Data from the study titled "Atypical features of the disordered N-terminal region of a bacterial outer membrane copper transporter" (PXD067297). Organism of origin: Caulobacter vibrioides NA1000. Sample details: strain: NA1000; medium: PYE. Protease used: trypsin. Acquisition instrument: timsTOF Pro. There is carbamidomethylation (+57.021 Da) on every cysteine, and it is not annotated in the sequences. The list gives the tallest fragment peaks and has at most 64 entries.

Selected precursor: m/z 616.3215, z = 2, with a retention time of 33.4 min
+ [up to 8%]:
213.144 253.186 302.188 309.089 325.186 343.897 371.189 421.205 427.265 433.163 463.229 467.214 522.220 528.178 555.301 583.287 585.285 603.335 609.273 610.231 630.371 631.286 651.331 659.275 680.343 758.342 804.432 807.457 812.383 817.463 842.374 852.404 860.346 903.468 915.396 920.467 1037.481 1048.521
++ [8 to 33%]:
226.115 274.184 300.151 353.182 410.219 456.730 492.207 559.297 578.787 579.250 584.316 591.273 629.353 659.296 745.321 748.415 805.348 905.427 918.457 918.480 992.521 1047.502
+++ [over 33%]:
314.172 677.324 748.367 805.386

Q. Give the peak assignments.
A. 463.229 [y4] | 677.324 [y6 +VD] | 748.367 [y7 +A] | 805.386 [y8 +G] | 918.480 [y9 +L] | 1047.502 [y10 +E] | 314.172 [b3 +ALE]

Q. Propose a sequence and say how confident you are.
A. {"ALELGAVDCVGK": "99%"}

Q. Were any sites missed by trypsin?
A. No.

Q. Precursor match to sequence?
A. A theoretical m/z of 616.3212 puts the error at +0.5 ppm.